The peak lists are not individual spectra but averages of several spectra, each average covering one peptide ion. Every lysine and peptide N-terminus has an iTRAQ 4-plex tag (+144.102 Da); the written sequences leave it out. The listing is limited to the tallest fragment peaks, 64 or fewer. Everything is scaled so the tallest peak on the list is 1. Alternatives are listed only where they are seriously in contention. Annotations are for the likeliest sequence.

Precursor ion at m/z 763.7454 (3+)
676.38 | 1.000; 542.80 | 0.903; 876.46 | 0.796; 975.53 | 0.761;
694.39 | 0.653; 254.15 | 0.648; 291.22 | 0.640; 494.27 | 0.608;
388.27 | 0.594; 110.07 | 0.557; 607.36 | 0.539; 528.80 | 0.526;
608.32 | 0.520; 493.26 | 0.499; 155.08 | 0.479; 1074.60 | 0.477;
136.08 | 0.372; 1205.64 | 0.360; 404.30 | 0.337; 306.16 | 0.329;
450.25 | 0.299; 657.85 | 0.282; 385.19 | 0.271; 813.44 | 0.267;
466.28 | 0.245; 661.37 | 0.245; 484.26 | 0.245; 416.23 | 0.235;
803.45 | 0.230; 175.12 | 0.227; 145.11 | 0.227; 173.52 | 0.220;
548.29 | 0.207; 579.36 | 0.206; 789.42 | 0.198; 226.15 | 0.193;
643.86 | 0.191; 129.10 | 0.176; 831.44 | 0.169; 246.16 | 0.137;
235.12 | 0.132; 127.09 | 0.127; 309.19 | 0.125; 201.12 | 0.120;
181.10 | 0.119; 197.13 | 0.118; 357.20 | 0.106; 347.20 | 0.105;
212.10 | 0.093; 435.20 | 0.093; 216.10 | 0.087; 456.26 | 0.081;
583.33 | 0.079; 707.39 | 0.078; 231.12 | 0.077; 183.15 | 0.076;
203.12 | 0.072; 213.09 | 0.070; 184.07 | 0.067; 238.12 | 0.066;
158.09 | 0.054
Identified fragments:
175.12	y(1) +R
306.16	y(2) +M
435.20	y(3) +E
548.29	y(4) +L
661.37	y(5) +L
876.46	y(7) +SQ
975.53	y(8) +V
1074.60	y(9) +V
1205.64	y(10) +M
246.16	b(1) +T
347.20	b(2) +T
494.27	b(3) +F
607.36	b(4) +I
694.39	b(5) +S
831.44	b(6) +H
416.23	b(6)²⁺
493.26	b(8)²⁺ +PG
542.80	b(9)²⁺ +V
608.32	b(10)²⁺ +M
657.85	b(11)²⁺ +V
707.39	b(12)²⁺ +V
158.09	y(1)-NH3
528.80	y(9)-H2O²⁺
643.86	y(11)-H2O²⁺
676.38	b(5)-H2O
813.44	b(6)-H2O
484.26	b(8)-H2O²⁺
466.28	a(3)
579.36	a(4)
803.45	a(6)
127.09	internal-PG-CO
155.08	internal-PG
201.12	internal-IS
203.12	internal-VM-CO
216.10	internal-SQ
231.12	internal-VM
235.12	internal-HP
254.15	internal-PGV
385.19	internal-PGVM
583.33	internal-PGVMVV
110.07	immonium H
145.11	whole tag
Candidate sequences: {"TTFISHPGVMVVSQLLEMR": "secure, 99%"}
Mods: only the fixed ones; Monoisotopic mass: 2288.2143 Da; Matched intensity: 78%; Cleavages seen: 16 of 18; Order taken from the database: P7-G8, S13-Q14

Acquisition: The biological material was derived from Plasmodium falciparum. Fragmentation was carried out by HCD.